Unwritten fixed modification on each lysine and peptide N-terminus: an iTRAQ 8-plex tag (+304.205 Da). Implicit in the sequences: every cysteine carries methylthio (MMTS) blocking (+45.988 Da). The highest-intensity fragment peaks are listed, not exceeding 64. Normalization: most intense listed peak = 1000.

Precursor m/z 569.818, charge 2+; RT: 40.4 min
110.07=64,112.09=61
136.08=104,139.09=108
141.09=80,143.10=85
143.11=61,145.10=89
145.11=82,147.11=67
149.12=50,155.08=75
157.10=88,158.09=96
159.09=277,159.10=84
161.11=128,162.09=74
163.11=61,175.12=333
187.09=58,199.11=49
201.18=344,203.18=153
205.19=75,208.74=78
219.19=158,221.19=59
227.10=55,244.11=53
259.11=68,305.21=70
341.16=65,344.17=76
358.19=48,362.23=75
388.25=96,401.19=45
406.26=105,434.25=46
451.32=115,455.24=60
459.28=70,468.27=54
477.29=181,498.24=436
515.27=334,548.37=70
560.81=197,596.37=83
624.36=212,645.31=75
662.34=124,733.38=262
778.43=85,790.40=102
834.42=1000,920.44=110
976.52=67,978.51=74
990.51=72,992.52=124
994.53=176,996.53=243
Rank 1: TAFPGWR 99%
Formula: C47[13C]7H79N14[15N]O12; Monoisotopic mass: 1137.6238 Da; Matched intensity: 39%; Backbone bonds with an ion: 5 of 6; Residues whose order the peaks leave open: P4-G5
Assignments:
  112.09 imm. R-NH3
  158.09 y1-NH3
  159.09 imm. W
  175.12 y1
  305.21 intact tag
  341.16 int PGW
  344.17 y2-NH3
  401.19 y3-NH3
  406.26 b1
  459.28 b2-H2O
  477.29 b2
  498.24 y4-NH3
  515.27 y4
  560.81 precursor-H2O++
  596.37 a3
  624.36 b3
  645.31 y5-NH3
  662.34 y5
  733.38 y6
  778.43 b5

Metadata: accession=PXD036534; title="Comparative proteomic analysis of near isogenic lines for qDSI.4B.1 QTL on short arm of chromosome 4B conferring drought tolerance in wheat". The sample was taken from Triticum aestivum. Sample details: strain: near-isogenic line pair qDSI.4B.1-8; material: flag leaf; time: 7 days after anthesis; fraction: 8. Digestion enzyme: trypsin. Mass spectrometer used: Q Exactive HF.